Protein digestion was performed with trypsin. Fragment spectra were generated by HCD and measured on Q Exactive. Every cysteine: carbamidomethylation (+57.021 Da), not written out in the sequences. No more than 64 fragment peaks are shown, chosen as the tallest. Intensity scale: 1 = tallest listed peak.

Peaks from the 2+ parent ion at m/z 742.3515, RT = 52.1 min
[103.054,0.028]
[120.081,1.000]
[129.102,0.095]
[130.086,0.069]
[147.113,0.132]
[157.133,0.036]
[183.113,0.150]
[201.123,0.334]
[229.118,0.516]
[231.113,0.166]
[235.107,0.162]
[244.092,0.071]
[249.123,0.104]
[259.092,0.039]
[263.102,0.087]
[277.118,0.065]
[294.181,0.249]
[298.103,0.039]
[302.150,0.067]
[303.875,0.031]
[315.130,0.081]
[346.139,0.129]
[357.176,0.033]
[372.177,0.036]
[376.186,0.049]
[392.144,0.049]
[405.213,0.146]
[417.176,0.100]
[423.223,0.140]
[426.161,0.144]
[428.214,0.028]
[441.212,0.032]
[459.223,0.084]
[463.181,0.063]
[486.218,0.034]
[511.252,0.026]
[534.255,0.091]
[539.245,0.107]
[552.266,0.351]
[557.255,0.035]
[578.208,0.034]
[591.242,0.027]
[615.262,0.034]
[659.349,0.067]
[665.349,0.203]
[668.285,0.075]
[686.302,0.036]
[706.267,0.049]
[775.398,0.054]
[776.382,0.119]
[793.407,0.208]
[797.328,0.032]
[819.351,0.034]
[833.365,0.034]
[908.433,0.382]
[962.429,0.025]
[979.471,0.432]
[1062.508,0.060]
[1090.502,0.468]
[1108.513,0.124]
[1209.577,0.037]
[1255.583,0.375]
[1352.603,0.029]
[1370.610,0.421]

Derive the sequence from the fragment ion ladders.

The precursor ion (m/z 742.3515, charge 2+) has a neutral mass of 1482.688 Da.

y series, C-terminal end first, starting from the mass of water plus a proton (19.018):
y1 147.113: +128.095 = K
y2 294.181: +147.068 = F
y3 423.223: +129.042 = E
y4 552.266: +129.043 = E
y5 665.349: +113.083 = L/I
y6 793.407: +128.058 = Q
y7 908.433: +115.026 = D
y8 979.471: +71.038 = A
y9 1108.513: +129.042 = tentatively E
y10 1255.583: +147.070 = F
y11 1370.610: +115.027 = D
Between the last y ion and the whole peptide (MH+): 113.09 = L/I

b series, N-terminal residue first, counted from a proton (1.007):
b2 229.118: +228.111 = a gap consistent with D + L/I, or E + V, or M + P
b3 376.186: +147.068 = F
b 819.351: +443.165 = a gap of unknown composition

Combined: LDF{129.042}ADQLEEFK. These steps give only the mass of each gap. Read L as L or I.

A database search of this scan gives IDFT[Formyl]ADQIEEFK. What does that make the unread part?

129.042 = T[Formyl] (calculated 129.043)
Whole peptide: calculated 1482.688 Da, measured 1482.688.

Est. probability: 90%
Peak annotations: immonium F at 120.081, y1-H2O at 129.102, y1-NH3 at 130.086, y1 at 147.113, a2 at 201.123, b2 at 229.118, internal-DF-CO at 235.107, internal-DQ at 244.092, internal-FT[Formyl]-CO at 249.123, internal-EE at 259.092, internal-DF at 263.102, internal-FT[Formyl] at 277.118, y2 at 294.181, internal-ADQ at 315.130, internal-DQI at 357.176, internal-IEE at 372.177, b3 at 376.186, internal-DFT[Formyl] at 392.144, y3-H2O at 405.213, y3 at 423.223, internal-ADQI at 428.214, internal-DFT[Formyl]A at 463.181, internal-DQIE at 486.218, y4-H2O at 534.255, y4 at 552.266, y5 at 665.349, y6-H2O at 775.398, y6-NH3 at 776.382, y6 at 793.407, b7 at 819.351, y7 at 908.433, y8 at 979.471, y9-H2O at 1090.502, y9 at 1108.513, y10 at 1255.583, y11-H2O at 1352.603, y11 at 1370.610